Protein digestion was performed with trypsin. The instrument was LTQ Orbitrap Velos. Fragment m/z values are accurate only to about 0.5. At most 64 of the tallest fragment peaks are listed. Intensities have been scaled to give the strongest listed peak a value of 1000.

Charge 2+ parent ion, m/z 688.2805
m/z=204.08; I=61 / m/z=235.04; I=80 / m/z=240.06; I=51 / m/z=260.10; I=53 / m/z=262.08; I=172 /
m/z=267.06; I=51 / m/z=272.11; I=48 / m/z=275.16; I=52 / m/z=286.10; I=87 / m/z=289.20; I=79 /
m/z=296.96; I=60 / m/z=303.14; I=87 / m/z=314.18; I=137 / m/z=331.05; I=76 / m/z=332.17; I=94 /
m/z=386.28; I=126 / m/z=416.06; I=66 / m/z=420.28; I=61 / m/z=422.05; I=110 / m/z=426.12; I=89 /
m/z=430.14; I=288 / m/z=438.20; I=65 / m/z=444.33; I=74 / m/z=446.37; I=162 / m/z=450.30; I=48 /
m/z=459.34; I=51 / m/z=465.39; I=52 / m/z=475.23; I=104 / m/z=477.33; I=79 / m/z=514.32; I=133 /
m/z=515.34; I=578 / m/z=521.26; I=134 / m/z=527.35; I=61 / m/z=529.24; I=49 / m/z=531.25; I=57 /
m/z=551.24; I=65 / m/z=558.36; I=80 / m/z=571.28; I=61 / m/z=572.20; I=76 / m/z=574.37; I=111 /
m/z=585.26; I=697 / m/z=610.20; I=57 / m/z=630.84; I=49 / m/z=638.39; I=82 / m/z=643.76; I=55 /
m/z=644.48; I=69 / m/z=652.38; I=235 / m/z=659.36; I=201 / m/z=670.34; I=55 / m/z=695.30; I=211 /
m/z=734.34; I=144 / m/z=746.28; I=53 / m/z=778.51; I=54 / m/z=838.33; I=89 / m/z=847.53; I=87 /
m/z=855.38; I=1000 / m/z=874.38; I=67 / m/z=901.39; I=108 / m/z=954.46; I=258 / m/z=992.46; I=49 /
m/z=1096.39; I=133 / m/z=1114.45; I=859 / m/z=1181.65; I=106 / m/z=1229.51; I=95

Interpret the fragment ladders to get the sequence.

The precursor ion (m/z 688.2805, charge 2+) has a neutral mass of 1374.546 Da.

Beginning at water plus a proton (19.018), read the y ions from the C-terminus:
y2 204.08: +185.06 = a mass that would fit A + N, or G + K/Q
y3 303.14: +99.06 = V
y5 475.23: +172.09 = a mass that would fit A + T, or D + G
y6 638.39: +163.16 = Y
y7 695.30: +56.91 = G
y8 855.38: +160.08 = C(+57.02)
y9 954.46: +99.08 = V
y10 1114.45: +159.99 = C(+57.02)
Remaining mass between the last y ion and MH+: 261.10 = a mass that would fit C(+57.02) + T, or F + N, or M(+15.99) + N

b-ion series, N-terminus onward, starting at 1.007 (a proton):
b2 262.08: +261.07 = a mass that would fit C(+57.02) + T, or F + N, or M(+15.99) + N
b3 422.05: +159.97 = C(+57.02)
b4 521.26: +99.21 = V
b(n) 901.39: +380.13 = a stretch of undetermined residues
b(n) 1229.51: +328.12 = a stretch of undetermined residues
Last b ion to whole peptide (MH+, less water): 128.03 = K/Q

b 1229.51 plus y 204.08 differs from the neutral mass plus two protons by 57.03 = G

The steps fix [261.07]C[+57.0215]VC[+57.0215]GY[172.09]VG(K/Q), where a mass stands for residues that they leave open.

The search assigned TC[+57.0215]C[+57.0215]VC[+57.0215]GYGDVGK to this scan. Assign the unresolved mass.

- TC[+57.0215]: calculated 261.078, observed 261.07
- GD: calculated 172.048, observed 172.09
Calculated mass 1374.537 Da; observed 1374.546 Da.

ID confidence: high, 99%
Peak assignments: y2 = 204.08; y3 = 303.14; y5 = 475.23; y6 = 638.39; y7 = 695.30; y8 = 855.38; y9 = 954.46; y10 = 1114.45; b2 = 262.08; b3 = 422.05; b4 = 521.26; b7 = 901.39; b11 = 1229.51; y3-NH3 = 286.10; y8-NH3 = 838.33; y10-H2O = 1096.39